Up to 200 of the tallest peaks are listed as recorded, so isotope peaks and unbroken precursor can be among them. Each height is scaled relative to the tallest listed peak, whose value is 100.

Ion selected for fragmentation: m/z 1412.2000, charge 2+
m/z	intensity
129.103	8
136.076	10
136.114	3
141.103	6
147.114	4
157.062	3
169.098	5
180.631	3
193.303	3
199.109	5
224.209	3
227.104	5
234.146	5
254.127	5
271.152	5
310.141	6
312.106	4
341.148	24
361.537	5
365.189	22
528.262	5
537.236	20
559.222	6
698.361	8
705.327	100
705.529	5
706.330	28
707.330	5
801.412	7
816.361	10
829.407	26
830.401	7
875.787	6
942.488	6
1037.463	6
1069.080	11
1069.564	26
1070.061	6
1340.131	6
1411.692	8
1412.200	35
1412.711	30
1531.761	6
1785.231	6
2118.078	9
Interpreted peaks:
y1 +K 147.114
y2 +S 234.146
y3 +M 365.189
y5 +GD 537.236
y7 +PA 705.327
b2 +NR 271.152
b4 +QE 528.262
b6 +GL 698.361
b7 +M 829.407
b8 +I 942.488
b19 2118.078
y1-18 129.103
y8-17 816.361
b2-17 254.127
a7 801.412
int(PA-28) 141.103
int(PA) 169.098
int(PAGD) 341.148
int(PAGDMS) 559.222
immonium Y 136.076
y7 13C 706.330
y7 13C2 707.330
Peptide call: NRQEGLMIASSLLNEGYLQPAGDMSK selected as M+1
Confidence: 0.90
Monoisotopic mass: 2821.3739 Da
Cleavages seen: 10 of 25
Neutral mass: 2822.385 Da (M+1 peak)

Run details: In terms of species, the sample is from Homo sapiens. The digestion used trypsin. Which fragmentation method? HCD.